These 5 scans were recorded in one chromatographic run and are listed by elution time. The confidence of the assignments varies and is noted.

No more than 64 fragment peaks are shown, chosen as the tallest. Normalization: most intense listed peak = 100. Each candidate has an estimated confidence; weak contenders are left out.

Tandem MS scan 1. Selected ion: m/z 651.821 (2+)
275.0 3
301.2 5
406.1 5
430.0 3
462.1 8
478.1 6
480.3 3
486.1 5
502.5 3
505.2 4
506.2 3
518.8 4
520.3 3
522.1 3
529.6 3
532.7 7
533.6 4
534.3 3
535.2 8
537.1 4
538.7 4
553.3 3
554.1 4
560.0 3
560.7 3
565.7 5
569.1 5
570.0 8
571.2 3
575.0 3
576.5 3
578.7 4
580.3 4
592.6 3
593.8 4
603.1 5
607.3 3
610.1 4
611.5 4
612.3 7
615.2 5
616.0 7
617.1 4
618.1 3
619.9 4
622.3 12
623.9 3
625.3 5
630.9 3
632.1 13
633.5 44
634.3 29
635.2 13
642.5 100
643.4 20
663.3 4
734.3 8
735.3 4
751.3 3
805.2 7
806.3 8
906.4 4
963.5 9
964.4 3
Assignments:
478.1	y_4
535.2	y_5 +G
663.3	y_6 +Q
734.3	y_7 +A
805.2	y_8 +A
906.4	y_9 +T
963.5	y_10 +G
622.3	b_7-NH3
806.3	b_9-H2O
642.5	p-H2O++
735.3	y_7 13C
964.4	y_10 13C
Proposed sequence: QPIGTAAQGSEDK selected as M+1 (99%)
Bonds covered: 7 of 12

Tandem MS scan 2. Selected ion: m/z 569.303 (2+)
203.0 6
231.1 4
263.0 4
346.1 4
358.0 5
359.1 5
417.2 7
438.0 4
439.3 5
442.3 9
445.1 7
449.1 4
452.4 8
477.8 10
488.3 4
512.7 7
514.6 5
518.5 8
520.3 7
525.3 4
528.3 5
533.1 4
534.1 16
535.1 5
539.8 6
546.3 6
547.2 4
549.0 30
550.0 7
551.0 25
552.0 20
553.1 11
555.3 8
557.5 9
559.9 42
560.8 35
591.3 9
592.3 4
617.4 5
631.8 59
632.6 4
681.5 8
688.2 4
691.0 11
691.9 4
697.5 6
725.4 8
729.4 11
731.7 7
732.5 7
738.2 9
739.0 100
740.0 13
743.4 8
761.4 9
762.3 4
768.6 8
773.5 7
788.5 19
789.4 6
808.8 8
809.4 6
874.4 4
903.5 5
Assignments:
520.3	y_6
591.3	y_7 +A
761.4	y_9 +GI
874.4	y_10 +I
263.0	b_2 +DF
546.3	b_5 +IGI
617.4	b_6 +A
743.4	y_9-H2O
528.3	b_5-H2O
559.9	p-H2O++
592.3	y_7 13C
762.3	y_9 13C
Proposed sequence: DFIGIAATGSGK selected as M+1 (55%)

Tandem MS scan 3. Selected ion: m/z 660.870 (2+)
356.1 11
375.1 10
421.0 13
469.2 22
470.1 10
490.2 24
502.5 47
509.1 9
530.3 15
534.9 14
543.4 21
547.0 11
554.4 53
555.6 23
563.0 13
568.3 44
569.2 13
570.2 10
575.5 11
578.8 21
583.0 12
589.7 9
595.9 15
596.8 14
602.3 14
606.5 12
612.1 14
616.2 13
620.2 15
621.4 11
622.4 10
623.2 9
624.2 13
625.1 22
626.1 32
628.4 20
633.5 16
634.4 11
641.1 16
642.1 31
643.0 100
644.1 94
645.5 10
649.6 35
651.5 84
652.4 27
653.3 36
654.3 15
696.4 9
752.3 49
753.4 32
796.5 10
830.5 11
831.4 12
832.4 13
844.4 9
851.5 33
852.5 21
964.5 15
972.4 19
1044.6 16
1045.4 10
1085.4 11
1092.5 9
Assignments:
375.1	y_3 +VTR
490.2	y_4 +D
653.3	y_5 +Y
752.3	y_6 +V
851.5	y_7 +V
964.5	y_8 +L
1092.5	y_10 +GA
356.1	b_5
469.2	b_6 +L
568.3	b_7 +V
830.5	b_9 +VY
1044.6	b_11 +DV
651.5	p-H2O++
569.2	b_7 13C
654.3	y_5 13C
852.5	y_7 13C
Proposed sequence: GAVGALVVYDVTR selected as M+1 (99%)
Bonds covered: 8 of 12

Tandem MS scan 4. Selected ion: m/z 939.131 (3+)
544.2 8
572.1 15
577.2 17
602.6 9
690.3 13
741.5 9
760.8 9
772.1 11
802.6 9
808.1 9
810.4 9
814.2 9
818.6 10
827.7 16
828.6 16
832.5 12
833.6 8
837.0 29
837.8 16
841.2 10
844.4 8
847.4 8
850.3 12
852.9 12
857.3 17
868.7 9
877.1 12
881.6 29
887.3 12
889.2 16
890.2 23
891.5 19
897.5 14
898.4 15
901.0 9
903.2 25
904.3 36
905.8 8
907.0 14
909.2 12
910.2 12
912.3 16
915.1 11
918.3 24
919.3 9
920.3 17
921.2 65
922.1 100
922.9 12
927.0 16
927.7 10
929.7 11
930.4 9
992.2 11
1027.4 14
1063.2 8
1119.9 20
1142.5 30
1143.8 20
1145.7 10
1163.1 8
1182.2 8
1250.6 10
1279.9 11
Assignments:
577.2	y_5
690.3	y_6 +L
832.5	y_8 +AA
903.2	y_9 +A
1142.5	y_12 +PAA
837.0	b_16++
921.2	b_18++ +PA
992.2	b_20++ +AA
1063.2	b_22++ +AA
1163.1	b_24++ +LS
1027.4	b_21++ or y_11-H2O
Proposed sequence: GGEKENLDLSDLNSSLPAAAAALSAEDR selected as M+1 (90%)
Bonds covered: 7 of 27

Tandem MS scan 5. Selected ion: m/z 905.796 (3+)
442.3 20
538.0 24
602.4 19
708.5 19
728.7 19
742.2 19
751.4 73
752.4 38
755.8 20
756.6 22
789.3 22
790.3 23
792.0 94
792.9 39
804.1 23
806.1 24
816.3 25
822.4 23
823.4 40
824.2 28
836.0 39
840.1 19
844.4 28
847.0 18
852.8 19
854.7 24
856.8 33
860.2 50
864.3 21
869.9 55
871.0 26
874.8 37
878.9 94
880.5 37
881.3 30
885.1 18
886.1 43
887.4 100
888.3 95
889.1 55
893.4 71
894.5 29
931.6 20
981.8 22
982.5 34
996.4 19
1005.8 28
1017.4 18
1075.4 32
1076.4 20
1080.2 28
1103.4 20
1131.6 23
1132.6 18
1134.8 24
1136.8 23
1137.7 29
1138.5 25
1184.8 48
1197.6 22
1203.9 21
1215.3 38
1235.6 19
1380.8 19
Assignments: none made
Proposed sequence: no confident match

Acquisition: Only two runs are present: one labelled as a control and one labelled 'PDSSalt', probably a salt treatment or a different sample type. Proteins were proteolysed with trypsin. Fragmented using CID. Fragment masses are of low resolution, good to about 0.5 m/z.